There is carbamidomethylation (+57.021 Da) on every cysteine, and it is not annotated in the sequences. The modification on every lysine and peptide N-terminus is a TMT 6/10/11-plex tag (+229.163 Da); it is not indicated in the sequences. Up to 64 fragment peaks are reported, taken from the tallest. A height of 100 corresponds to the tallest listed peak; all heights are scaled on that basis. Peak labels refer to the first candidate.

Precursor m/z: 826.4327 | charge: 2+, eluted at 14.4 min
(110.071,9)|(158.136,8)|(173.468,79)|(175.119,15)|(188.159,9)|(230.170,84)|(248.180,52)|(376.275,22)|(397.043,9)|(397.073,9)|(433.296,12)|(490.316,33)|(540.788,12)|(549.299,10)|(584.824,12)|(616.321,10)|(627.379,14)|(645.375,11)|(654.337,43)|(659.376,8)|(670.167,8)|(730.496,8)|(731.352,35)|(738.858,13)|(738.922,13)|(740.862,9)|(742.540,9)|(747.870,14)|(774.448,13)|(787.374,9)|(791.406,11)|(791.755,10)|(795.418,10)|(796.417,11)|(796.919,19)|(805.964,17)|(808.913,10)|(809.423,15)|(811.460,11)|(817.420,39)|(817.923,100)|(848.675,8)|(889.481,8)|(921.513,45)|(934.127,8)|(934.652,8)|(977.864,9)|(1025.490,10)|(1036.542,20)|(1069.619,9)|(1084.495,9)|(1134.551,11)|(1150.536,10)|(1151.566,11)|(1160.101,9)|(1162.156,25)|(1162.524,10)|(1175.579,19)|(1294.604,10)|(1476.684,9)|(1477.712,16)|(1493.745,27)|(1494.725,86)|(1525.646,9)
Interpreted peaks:
y1: 376.275
y2: 433.296
y3: 490.316
y4: 627.379
y5: 774.448
y6: 921.513
y7: 1036.542
y8: 1151.566
y9++: 654.337
b3: 616.321
b4: 731.352
b6: 1025.490
y8-NH3: 1134.551
prec-H2O++: 817.420
prec-NH3++: 817.923
imm H: 110.071
cleaved tag: 230.170
Candidate: DRDDFFHGGK
Confidence: almost certain, 99%
Calculated monoisotopic mass: 1650.8520 Da
Precursor error: -0.7 ppm
Precursor neutral mass: 1650.851 Da

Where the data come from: Sample origin: Thermochaetoides thermophila. The sample: strain: CGMCC 3.17990; material: mycelium; medium: CCM medium; time: 3 days growth; temperature: 30, 50 and 55 °C mixed in one TMT set; fraction: 13. Proteolysis: trypsin. Instrument used: Q Exactive Plus. Fragmentation used: HCD.